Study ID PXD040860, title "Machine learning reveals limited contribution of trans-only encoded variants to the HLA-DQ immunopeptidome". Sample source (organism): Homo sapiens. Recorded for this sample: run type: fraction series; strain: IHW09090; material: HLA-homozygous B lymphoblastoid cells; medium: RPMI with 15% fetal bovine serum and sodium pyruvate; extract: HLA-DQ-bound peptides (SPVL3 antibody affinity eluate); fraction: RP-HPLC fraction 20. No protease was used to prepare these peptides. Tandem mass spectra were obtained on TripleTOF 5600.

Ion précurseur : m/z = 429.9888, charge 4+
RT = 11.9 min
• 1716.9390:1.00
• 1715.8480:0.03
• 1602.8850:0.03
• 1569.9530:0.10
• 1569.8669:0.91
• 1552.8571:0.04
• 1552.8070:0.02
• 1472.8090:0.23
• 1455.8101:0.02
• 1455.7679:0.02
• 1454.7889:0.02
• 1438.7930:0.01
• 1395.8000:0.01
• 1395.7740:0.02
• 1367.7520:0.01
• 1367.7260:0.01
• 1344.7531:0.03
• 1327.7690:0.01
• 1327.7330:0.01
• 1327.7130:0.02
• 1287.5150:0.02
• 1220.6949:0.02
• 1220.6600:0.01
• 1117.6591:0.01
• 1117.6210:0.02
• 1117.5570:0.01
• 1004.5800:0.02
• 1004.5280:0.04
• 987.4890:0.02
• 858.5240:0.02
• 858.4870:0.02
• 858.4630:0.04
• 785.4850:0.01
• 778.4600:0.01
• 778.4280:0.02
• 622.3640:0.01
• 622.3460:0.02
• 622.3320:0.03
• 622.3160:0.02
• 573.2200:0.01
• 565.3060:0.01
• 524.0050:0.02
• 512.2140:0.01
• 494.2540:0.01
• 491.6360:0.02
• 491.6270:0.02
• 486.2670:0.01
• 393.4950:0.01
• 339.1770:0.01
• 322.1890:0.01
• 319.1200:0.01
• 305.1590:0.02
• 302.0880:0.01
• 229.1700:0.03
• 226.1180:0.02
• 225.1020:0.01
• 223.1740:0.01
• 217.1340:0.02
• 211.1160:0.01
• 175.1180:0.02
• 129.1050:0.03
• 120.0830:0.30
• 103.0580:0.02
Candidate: FPQARIPERGSGVFR - confident, 99%
Modified residues: none
Theoretical neutral mass: 1715.9220 Da
Share of listed intensity explained: 79%
Bonds covered: 10 of 14
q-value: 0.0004
Protein match: Mucolipin-2 (MCOLN2, Q8IZK6)
Protein positions: 8-22
Taxon: Homo sapiens
Matched peaks: 175.1180 y1 +R, 322.1890 y2 +F, 565.3060 y5 +SGV, 622.3320 y6 +G, 778.4280 y7 +R, 1004.5280 y9 +PE, 1117.6210 y10 +I, 1344.7531 y12 +AR, 1472.8090 y13 +Q, 1569.8669 y14 +P, 1395.7740 b13, 305.1590 y2-NH3, 987.4890 y9-NH3, 494.2540 y9-NH3++, 1327.7130 y12-NH3, 1454.7889 y13-H2O, 1455.7679 y13-NH3, 1552.8571 y14-NH3, 217.1340 a2, 1367.7520 a13, 1716.9390 parent, 226.1180 internal PQ, 120.0830 imm. F